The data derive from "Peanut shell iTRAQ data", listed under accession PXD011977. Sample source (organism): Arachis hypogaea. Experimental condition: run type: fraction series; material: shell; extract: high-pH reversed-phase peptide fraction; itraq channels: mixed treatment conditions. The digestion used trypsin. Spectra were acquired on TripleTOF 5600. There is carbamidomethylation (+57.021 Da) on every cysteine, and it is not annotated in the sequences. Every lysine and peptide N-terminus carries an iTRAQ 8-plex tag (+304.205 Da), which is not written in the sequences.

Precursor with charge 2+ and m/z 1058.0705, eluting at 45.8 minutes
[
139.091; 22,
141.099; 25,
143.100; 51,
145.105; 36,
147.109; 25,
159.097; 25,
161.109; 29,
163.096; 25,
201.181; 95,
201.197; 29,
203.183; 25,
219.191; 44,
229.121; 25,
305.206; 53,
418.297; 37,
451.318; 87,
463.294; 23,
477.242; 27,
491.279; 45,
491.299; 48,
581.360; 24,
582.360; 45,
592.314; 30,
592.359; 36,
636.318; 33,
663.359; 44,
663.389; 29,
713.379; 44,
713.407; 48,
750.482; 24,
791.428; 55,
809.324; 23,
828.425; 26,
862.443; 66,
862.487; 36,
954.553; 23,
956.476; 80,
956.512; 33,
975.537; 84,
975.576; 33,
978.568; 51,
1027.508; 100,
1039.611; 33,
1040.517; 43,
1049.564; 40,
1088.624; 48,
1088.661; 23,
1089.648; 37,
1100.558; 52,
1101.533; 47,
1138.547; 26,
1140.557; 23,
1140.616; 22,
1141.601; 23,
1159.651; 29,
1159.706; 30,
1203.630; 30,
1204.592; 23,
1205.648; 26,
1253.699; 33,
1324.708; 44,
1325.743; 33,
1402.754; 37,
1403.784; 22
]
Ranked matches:
1. WTAQALLAGADMMK, 0.99
Modifications: only the fixed ones | Molecular formula: C80[13C]14H155N23[15N]2O25S2 | Precursor mass error: -10.1 ppm | Bond coverage: 12 of 13 | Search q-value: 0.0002 | Protein match: Eukaryotic translation initiation factor 3 subunit D (Ahy_A10g051089, A0A444WYH7) | Position in protein: 432-445 | Organism: Arachis hypogaea | Order not shown by the fragments: G9-A10
What each peak is: 1027.51 y7, 451.32 y1, 956.48 y6, 791.43 b4, 491.30 b1, 713.41 y3, 1088.62 b7, 582.36 y2, 1324.71 y10, 1049.56 precursor-17^2, 1402.75 b11, 592.36 b2, 862.49 b5, 975.58 b6, 1253.70 y9, 663.39 b3, 1159.65 b8, 828.43 y4, 463.29 a1, 1141.60 y8 13C, 1140.62 y8